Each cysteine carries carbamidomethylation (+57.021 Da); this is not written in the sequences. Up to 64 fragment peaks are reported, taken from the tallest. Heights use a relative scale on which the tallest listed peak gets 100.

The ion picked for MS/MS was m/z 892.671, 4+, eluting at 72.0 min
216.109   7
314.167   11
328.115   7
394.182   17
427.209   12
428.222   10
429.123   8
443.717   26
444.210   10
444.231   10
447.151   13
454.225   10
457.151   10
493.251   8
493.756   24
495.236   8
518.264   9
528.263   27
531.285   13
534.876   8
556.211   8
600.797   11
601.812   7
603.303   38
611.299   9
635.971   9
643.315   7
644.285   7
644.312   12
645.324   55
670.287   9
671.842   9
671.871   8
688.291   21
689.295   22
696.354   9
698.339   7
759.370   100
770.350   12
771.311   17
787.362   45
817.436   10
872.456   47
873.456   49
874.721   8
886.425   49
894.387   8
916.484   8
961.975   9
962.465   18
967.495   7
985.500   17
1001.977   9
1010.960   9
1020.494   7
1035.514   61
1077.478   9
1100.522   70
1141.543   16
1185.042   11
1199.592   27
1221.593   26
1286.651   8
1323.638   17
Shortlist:
- TPEVTCVVVDVSQDDPEVQFTWYINNEQVR at M+1 - fair, 80%
- TPEVTCVVVDVSQDDPEVQ[Deamidated]FTWYINNEQVR - speculative, 10%
Neutral mass: 3566.655 Da (M+1 peak)
Marked peaks, taking the likeliest candidate:
759.370	y6
1100.522	b10
1035.514	y8
645.324	y5
873.456	y7 iso1
886.425	b8
872.456	y7
787.362	b7
1199.592	b11
528.263	b5
1221.593	y9
689.295	b6 iso1
688.291	b6
985.500	b9
531.285	y4
427.209	b4
314.167	y5-H2O²⁺
457.151	internal DDPE
454.225	internal PEVQ
428.222	y7-NH3²⁺
518.264	y8²⁺
611.299	y9²⁺
1010.960	y16-NH3²⁺
961.975	y15²⁺
670.287	b6-H2O
967.495	b9-H2O

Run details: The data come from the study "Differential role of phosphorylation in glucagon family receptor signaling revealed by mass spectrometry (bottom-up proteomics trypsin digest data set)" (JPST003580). The biological material was derived from Homo sapiens. Sample conditions: strain: FreeStyle 293-F; material: cells; treatment: vehicle (DMSO); time: 10 min. Protease used: trypsin.